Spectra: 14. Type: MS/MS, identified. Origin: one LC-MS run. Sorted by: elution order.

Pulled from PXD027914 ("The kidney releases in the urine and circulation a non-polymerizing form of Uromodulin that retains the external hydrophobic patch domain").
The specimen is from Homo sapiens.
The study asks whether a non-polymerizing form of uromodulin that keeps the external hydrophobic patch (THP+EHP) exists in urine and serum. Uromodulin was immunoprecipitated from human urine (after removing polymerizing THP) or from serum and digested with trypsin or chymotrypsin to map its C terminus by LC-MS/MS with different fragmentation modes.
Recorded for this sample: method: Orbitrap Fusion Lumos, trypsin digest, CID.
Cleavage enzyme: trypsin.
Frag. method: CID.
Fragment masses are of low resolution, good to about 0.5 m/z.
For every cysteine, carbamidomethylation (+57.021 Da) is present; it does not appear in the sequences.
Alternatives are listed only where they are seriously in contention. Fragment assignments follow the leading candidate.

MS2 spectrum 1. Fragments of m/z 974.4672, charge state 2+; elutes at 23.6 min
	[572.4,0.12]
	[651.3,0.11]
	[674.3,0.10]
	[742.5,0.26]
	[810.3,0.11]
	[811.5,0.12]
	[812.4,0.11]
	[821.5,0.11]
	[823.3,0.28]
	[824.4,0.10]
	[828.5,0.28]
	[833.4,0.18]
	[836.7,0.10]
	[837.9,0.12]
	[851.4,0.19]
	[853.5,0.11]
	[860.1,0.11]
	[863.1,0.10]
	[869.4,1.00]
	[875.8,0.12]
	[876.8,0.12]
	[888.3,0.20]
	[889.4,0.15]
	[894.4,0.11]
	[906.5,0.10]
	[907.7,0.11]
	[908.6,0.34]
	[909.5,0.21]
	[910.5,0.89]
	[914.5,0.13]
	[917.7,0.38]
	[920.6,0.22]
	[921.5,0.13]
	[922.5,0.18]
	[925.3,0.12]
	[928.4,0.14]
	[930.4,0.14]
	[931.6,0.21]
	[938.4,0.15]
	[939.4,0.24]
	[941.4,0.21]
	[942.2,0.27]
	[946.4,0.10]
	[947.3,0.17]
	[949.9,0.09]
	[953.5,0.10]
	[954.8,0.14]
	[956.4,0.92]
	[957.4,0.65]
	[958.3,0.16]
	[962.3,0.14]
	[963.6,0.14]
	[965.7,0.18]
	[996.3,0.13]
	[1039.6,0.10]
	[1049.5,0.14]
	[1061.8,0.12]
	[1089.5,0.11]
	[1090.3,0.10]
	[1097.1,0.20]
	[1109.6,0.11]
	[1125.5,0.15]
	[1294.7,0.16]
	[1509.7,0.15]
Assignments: {"833.4": "y9-H2O+ or y17++", "851.4": "y9+", "869.4": "y18++", "908.6": "y19-H2O++", "917.7": "y19++", "965.7": "p-H2O++", "1109.6": "y11+", "1294.7": "y13+", "1509.7": "y15+"}
Sequence: NPAGVSQGQEEGGGPLGHTR
Conf.: 90%

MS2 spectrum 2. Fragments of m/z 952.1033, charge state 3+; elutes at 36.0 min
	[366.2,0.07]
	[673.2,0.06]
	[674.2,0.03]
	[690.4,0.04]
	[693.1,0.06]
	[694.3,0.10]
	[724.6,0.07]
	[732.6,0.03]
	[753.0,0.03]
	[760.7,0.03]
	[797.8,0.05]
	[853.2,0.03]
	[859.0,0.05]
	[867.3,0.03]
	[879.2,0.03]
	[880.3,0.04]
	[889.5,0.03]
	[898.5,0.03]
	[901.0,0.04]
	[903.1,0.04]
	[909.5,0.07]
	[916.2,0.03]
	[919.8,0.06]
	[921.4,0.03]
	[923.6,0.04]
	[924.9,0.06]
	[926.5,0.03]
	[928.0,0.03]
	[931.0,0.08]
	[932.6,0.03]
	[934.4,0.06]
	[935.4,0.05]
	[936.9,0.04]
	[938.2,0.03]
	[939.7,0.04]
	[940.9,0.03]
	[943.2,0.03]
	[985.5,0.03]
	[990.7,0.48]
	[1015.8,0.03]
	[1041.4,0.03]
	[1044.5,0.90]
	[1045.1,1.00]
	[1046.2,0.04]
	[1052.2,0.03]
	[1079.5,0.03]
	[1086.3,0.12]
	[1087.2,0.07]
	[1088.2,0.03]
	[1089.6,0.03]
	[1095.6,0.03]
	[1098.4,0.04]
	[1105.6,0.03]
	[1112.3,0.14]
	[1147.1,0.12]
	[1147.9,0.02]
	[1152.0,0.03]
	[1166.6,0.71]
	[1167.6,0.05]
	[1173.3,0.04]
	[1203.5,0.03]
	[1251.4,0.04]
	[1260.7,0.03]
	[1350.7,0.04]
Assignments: {"690.4": "y6+", "753.0": "y14++", "797.8": "b14++", "926.5": "y17++", "985.5": "b9-H2O+", "990.7": "y18++", "1203.5": "b11+", "1260.7": "y12+", "1350.7": "b12+"}
Sequence: SEHGAQQHQAEFPM[+15.9949]SPVTSVHGGTYR
Conf.: 90%

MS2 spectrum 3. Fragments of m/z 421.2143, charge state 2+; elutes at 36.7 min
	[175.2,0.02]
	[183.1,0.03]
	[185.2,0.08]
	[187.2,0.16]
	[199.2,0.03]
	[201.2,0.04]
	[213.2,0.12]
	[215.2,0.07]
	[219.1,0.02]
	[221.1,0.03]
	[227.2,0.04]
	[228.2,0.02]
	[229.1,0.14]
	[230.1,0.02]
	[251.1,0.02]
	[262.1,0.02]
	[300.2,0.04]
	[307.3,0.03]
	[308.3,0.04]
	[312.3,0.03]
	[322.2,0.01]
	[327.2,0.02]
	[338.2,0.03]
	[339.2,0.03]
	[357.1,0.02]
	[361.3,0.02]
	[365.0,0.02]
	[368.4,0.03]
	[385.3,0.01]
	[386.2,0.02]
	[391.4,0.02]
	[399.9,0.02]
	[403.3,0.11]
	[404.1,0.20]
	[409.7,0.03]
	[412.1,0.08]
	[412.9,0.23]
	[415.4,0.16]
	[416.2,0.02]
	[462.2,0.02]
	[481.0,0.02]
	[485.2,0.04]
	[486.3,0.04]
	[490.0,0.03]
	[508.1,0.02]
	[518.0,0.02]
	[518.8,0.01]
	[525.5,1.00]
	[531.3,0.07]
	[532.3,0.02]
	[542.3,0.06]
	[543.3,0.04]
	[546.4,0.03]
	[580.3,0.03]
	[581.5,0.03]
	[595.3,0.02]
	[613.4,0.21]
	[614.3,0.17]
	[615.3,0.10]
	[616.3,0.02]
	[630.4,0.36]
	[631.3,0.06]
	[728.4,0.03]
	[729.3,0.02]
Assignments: {"201.2": "a2+", "229.1": "b2+", "300.2": "b3+", "338.2": "y2+", "485.2": "y3+", "486.3": "b5-H2O+", "542.3": "y4+", "613.4": "y5+", "728.4": "y6+"}
Sequence: LDAGFYR
Conf.: 99%

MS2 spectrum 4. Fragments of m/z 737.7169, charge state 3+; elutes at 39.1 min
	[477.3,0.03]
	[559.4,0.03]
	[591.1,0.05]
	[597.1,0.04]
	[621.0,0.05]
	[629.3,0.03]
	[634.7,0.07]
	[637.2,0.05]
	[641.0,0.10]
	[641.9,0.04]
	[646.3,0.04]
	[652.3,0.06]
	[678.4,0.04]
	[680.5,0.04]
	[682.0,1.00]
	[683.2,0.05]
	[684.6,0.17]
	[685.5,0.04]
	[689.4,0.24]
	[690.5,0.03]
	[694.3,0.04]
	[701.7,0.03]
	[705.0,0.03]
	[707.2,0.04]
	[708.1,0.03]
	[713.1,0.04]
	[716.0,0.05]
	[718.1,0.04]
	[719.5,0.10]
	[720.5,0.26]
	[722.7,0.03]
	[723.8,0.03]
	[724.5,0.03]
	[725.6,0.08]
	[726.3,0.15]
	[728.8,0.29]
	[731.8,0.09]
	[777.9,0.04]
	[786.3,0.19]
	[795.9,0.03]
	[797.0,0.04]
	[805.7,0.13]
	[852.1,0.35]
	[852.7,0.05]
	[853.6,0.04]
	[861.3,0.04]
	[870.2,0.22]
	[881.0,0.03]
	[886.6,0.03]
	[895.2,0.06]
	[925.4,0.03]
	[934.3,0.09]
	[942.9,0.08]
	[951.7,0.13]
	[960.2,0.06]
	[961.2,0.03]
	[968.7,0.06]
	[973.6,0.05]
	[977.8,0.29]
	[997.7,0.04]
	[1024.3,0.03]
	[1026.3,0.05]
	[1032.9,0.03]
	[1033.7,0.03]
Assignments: {"684.6": "y17+++ or y11++", "689.4": "b17+++", "731.8": "p-H2O+++", "805.7": "y13++", "870.2": "y14++", "934.3": "y15++", "951.7": "b16++", "977.8": "y16++", "997.7": "y8+"}
Sequence: CPSQEQIQSRPVQHLIYK
Conf.: 99%

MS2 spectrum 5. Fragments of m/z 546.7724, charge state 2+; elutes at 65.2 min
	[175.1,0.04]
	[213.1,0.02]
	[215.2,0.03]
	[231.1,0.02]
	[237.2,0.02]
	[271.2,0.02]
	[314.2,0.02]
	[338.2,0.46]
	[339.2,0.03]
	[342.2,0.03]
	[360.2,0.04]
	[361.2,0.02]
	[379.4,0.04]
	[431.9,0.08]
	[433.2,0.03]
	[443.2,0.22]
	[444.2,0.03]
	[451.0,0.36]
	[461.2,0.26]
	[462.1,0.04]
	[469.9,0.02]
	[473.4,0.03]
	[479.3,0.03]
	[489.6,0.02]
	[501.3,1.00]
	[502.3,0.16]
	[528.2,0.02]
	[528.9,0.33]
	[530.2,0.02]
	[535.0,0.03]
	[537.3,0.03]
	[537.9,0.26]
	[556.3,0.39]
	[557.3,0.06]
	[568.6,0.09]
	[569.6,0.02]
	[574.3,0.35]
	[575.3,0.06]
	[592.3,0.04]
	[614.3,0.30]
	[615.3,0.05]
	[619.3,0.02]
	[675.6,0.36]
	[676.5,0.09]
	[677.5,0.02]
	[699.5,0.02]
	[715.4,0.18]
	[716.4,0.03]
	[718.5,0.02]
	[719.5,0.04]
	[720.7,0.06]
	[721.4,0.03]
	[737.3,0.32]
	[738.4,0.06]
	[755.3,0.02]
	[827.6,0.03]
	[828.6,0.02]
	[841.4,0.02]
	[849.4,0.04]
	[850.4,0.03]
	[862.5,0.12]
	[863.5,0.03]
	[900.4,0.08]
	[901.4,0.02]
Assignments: {"175.1": "y1+", "213.1": "b2-H2O+", "231.1": "b2+", "338.2": "y2+", "360.2": "b3-H2O+", "431.9": "y6++", "461.2": "b4-H2O+", "462.1": "b4-H2O+ M+1", "479.3": "b4+", "501.3": "y3+", "502.3": "y3+ M+1", "537.9": "p-H2O++", "574.3": "b5-H2O+", "575.3": "b5-H2O+ M+1", "592.3": "b5+", "614.3": "y4+", "615.3": "y4+ M+1", "715.4": "y5+", "716.4": "y5+ M+1", "737.3": "b6-H2O+", "738.4": "b6-H2O+ M+1", "755.3": "b6+", "862.5": "y6+", "863.5": "y6+ M+1", "900.4": "b7-H2O+"}
Sequence: ETFTLYYR
Conf.: 99%

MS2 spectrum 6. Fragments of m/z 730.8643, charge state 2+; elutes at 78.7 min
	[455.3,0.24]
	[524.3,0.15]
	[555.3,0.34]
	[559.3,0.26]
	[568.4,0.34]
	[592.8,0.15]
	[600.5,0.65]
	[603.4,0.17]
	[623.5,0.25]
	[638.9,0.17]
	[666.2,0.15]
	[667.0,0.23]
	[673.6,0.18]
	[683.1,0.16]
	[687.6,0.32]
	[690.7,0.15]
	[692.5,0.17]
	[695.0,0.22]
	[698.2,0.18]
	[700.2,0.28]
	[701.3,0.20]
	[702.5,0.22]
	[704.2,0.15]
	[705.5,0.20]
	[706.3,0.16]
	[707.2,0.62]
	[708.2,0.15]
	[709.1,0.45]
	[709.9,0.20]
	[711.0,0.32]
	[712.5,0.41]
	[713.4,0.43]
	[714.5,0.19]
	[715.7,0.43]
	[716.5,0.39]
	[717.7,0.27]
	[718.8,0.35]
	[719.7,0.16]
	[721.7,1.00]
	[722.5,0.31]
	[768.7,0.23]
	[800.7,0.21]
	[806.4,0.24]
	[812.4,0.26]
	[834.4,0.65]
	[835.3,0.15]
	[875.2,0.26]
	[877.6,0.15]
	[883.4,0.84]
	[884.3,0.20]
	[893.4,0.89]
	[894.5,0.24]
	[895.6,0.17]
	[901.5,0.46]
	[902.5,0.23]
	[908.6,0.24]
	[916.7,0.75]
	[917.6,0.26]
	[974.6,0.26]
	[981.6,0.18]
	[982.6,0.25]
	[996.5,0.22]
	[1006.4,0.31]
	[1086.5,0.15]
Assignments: {"455.3": "b4+", "568.4": "b5+", "707.2": "y5+", "708.2": "y5+ M+1", "721.7": "p-H2O++", "806.4": "y6+", "893.4": "y7+", "894.5": "y7+ M+1", "1006.4": "y8+"}
Sequence: LLEVISVCDCPR
Conf.: 90%

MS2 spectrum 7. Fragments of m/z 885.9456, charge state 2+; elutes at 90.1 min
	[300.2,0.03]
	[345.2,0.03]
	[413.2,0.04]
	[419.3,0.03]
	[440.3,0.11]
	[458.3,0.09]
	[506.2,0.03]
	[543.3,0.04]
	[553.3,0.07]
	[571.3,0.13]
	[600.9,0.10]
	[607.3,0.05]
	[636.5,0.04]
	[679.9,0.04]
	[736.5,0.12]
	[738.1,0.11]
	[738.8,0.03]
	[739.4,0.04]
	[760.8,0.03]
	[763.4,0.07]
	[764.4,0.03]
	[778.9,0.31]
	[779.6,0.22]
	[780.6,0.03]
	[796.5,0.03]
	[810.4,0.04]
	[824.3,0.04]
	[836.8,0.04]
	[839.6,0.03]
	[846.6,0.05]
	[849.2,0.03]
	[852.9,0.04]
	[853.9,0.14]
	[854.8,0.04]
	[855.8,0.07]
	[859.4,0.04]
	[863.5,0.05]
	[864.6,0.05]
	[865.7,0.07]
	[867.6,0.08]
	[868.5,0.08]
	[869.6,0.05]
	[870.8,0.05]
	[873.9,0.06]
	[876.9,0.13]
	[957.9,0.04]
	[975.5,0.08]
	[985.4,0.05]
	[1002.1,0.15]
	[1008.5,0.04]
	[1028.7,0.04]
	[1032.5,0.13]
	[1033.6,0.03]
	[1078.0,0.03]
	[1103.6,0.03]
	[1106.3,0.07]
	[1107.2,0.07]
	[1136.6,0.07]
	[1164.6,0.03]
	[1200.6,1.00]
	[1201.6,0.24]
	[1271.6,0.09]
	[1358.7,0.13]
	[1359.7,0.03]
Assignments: {"300.2": "b2+", "413.2": "b3+", "419.3": "y3+", "506.2": "y4+", "543.3": "a5+", "553.3": "b5-H2O+", "571.3": "b5+", "600.9": "y12++", "607.3": "y5+", "636.5": "y13++", "679.9": "y14++", "736.5": "y15++", "739.4": "b7+", "763.4": "y7+", "764.4": "y7+ M+1", "796.5": "b8+", "876.9": "p-H2O++", "975.5": "y9+", "1008.5": "b10+", "1032.5": "y10+", "1033.6": "y10+ M+1", "1103.6": "y11+", "1136.6": "a12+", "1164.6": "b12+", "1200.6": "y12+", "1201.6": "y12+ M+1", "1271.6": "y13+", "1358.7": "y14+", "1359.7": "y14+ M+1"}
Sequence: WLISAPAGPDGVTSPM[+15.9949]R
Conf.: 99%

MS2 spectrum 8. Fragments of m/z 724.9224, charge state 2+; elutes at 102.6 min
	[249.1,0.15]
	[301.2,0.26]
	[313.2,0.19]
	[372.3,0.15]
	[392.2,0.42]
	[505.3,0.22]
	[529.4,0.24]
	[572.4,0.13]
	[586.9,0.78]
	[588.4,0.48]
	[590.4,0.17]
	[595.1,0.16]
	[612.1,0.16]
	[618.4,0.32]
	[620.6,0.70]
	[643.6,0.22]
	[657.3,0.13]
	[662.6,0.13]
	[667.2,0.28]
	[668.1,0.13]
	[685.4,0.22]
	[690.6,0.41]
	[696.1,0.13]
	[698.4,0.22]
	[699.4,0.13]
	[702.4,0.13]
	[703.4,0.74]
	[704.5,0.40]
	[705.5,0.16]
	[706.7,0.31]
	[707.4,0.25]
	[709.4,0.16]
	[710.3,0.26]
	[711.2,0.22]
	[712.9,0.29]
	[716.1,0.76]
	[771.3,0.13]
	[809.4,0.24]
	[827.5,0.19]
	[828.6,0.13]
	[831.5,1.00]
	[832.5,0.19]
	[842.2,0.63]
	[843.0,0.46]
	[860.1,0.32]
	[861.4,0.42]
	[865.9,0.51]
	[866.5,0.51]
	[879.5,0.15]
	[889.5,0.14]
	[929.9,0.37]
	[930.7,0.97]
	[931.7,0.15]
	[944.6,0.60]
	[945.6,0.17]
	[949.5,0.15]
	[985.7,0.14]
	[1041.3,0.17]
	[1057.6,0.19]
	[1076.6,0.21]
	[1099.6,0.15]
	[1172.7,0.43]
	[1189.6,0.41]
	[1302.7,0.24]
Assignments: {"249.1": "a2+", "392.2": "b3+", "505.3": "b4+", "529.4": "y9++", "586.9": "y10++", "588.4": "y5+", "590.4": "a5+", "618.4": "b5+", "643.6": "y11++", "685.4": "y6-H2O+", "703.4": "y6+", "704.5": "y6+ M+1", "716.1": "p-H2O++", "831.5": "y7+", "832.5": "y7+ M+1", "861.4": "b7+", "944.6": "y8+", "945.6": "y8+ M+1", "1057.6": "y9+", "1076.6": "b9+", "1172.7": "y10+", "1189.6": "b10+", "1302.7": "b11+"}
Sequence: YLDLLKDTNLIK
Conf.: 99%

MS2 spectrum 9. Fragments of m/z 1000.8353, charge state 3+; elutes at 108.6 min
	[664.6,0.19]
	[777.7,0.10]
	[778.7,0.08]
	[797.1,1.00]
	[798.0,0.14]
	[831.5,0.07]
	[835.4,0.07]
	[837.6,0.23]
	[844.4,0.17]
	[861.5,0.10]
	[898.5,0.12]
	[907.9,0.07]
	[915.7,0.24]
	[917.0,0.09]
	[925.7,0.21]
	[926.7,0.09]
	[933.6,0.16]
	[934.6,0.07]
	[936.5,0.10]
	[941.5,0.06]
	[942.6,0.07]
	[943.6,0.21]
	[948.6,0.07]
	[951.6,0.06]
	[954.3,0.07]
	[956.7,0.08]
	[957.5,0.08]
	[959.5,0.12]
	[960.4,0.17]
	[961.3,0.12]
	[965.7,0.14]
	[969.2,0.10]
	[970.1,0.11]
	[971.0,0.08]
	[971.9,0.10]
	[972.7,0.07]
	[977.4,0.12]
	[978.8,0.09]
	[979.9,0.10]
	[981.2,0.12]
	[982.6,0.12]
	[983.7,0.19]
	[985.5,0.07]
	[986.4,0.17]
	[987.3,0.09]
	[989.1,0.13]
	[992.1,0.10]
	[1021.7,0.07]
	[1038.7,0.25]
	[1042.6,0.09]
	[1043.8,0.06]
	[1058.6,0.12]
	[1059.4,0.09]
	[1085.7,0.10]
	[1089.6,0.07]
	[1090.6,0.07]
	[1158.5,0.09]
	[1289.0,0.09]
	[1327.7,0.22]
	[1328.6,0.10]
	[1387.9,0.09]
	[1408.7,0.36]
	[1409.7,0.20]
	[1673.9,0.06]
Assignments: {"664.6": "y11++", "797.1": "y14++", "831.5": "y6+", "837.6": "b16++", "861.5": "y15++", "936.5": "b18++", "941.5": "y7-H2O+", "942.6": "y7-NH3+", "959.5": "y7+", "981.2": "y18-H2O++", "1021.7": "b20++", "1038.7": "y19++", "1058.6": "y8+", "1059.4": "y8+ M+1", "1085.7": "b21++", "1327.7": "y11+", "1328.6": "y11+ M+1", "1408.7": "b13+", "1409.7": "b13+ M+1", "1673.9": "b16+"}
Sequence: VQLLEDRAPGAEEPPAPTAVQCFVYSR
Conf.: 90%

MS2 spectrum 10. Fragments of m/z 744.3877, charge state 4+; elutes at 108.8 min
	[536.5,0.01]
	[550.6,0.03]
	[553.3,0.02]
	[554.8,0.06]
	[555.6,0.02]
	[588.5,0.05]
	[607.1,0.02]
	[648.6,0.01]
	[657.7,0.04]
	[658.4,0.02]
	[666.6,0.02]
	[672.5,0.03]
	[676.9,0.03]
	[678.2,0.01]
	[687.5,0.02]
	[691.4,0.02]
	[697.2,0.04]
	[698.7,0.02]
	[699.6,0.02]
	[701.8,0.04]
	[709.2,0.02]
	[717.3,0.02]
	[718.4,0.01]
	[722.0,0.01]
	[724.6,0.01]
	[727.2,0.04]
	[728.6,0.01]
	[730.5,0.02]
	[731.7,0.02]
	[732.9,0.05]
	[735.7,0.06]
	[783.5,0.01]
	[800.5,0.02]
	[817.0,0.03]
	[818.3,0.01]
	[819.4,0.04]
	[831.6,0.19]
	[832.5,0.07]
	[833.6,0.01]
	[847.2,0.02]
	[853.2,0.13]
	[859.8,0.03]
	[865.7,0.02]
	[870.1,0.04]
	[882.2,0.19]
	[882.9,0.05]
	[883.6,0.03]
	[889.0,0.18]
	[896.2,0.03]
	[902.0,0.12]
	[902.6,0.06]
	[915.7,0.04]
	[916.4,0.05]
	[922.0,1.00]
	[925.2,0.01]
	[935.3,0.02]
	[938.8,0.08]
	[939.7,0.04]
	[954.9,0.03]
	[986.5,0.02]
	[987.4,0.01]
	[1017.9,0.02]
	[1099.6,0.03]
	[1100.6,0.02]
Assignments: {"831.6": "y14++", "882.2": "y15++", "986.5": "b9+", "987.4": "b9+ M+1", "1099.6": "b10+", "1100.6": "b10+ M+1"}
Sequence: LVVSESENKLITPFELTVEDRDTPDK
Conf.: 90%

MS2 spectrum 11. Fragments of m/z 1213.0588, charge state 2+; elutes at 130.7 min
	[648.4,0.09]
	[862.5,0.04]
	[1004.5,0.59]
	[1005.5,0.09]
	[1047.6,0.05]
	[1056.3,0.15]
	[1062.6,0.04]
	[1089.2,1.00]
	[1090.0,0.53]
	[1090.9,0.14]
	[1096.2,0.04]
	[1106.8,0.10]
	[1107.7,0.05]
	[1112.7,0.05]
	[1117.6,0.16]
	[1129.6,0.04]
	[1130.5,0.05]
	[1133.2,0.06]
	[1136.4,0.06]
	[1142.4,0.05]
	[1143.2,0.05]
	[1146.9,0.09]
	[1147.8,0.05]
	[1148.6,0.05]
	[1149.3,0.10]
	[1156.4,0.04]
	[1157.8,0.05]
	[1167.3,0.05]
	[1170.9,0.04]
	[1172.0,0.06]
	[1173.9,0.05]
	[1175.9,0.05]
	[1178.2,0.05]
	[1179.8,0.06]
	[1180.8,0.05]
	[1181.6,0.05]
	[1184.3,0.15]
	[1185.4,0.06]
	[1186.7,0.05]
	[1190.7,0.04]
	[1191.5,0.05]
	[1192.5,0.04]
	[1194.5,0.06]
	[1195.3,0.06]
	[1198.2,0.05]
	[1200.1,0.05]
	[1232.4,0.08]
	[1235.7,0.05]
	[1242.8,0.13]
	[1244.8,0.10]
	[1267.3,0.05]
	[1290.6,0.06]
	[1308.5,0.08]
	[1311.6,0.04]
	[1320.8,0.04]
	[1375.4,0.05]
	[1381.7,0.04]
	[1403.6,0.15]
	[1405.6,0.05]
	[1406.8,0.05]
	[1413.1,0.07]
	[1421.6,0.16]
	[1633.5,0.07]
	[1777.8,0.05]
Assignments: {"648.4": "y6+", "1004.5": "y9+", "1005.5": "y9+ M+1", "1117.6": "y10+", "1308.5": "b11+", "1403.6": "b12-H2O+", "1421.6": "b12+", "1777.8": "b15+"}
Sequence: LSQDMDTCEDILPCVPFSVAK
Conf.: 90%

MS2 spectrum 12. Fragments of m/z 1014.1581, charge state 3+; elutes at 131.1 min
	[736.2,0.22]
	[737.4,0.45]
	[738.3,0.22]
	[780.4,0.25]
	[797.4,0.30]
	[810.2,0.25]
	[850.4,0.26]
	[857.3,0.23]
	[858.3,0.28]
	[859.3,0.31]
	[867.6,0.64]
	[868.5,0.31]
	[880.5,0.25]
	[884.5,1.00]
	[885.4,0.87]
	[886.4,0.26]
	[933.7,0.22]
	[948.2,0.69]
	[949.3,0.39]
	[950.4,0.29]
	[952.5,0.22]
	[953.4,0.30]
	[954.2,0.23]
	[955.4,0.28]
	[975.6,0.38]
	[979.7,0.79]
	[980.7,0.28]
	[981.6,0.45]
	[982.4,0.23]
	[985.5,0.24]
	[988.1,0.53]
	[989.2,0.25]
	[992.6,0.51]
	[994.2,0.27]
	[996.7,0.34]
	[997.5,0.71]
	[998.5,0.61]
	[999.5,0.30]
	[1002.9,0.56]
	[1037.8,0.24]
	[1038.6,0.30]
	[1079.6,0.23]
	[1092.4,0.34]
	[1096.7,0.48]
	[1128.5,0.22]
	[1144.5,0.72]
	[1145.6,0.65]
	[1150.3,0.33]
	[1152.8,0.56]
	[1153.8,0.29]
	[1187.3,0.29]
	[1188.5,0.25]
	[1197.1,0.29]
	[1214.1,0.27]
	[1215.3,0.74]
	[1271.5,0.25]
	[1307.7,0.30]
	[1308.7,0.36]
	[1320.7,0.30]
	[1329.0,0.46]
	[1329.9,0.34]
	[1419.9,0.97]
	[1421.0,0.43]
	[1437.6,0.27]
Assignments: {"780.4": "y7-NH3+", "797.4": "y7+", "858.3": "b8+", "867.6": "b16++", "884.5": "y8+", "933.7": "y16++", "997.5": "y9+", "1092.4": "y19++", "1144.5": "y10+", "1145.6": "y10+ M+1", "1271.5": "y22++ or b12-H2O+", "1307.7": "y11+", "1329.0": "y23++"}
Sequence: VTAIDDKDFGLNSEVEYFISNDNHLGK
Conf.: 90%

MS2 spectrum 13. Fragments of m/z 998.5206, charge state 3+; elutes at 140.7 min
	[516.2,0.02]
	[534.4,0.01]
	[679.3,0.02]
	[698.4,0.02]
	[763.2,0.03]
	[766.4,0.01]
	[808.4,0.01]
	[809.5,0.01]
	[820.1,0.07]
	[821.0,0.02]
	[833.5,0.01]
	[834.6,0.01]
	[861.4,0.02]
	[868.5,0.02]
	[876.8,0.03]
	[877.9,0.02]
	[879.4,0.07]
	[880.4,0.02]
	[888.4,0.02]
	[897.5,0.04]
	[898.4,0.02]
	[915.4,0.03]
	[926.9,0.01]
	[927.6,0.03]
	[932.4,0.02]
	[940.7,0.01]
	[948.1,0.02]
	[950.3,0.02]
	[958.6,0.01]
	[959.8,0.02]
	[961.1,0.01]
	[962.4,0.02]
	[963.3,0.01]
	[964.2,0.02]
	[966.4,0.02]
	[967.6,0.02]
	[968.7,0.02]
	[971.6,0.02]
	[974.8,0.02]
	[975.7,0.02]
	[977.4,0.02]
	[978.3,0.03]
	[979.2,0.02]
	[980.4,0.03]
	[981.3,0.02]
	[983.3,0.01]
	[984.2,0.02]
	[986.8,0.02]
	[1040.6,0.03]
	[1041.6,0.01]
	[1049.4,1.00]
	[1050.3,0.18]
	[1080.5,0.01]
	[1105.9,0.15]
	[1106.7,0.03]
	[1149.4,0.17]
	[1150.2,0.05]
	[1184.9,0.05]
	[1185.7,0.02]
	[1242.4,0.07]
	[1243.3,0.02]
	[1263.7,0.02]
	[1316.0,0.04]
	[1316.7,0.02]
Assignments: {"763.2": "y14++", "820.1": "y15++", "879.4": "b8-H2O+", "880.4": "b8-H2O+ M+1", "1049.4": "y19++", "1105.9": "y20++", "1149.4": "y21++", "1184.9": "y22++", "1316.0": "y24++"}
Sequence: YSIM[+15.9949]DASLPFTINPSTGDIVISRPLNR
Conf.: 90%

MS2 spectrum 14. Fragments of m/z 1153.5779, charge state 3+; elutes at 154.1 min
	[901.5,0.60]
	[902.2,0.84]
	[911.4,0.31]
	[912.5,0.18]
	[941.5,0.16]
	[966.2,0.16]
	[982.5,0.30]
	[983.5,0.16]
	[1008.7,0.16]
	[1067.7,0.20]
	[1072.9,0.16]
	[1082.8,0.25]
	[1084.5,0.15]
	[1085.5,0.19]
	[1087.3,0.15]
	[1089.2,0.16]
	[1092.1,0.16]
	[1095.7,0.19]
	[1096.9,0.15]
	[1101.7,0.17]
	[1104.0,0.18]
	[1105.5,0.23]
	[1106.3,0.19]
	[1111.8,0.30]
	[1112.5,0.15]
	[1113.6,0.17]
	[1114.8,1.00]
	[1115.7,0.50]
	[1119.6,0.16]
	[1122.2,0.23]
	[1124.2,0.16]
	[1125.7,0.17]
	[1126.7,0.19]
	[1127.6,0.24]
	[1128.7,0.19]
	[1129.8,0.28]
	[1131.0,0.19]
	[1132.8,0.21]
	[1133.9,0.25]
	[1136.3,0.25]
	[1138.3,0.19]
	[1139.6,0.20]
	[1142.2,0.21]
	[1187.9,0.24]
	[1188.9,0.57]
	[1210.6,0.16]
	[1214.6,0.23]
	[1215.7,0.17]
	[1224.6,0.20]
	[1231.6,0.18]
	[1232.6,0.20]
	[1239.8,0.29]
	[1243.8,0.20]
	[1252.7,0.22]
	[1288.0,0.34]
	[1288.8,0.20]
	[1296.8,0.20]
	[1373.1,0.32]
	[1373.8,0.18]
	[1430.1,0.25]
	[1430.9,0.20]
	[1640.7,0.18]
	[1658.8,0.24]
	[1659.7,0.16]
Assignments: {"901.5": "y18++", "911.4": "y8+", "912.5": "y8+ M+1", "982.5": "y9+", "983.5": "y9+ M+1", "1008.7": "y20++", "1084.5": "b10+", "1114.8": "y22++", "1210.6": "y11+", "1214.6": "b11-NH3+", "1215.7": "b11-NH3+ M+1", "1231.6": "b11+", "1288.0": "y25++", "1373.1": "y27++"}
Sequence: CPETLNGLAQFPDTLPGPAGLVEVAGTCLPHAR
Conf.: 90%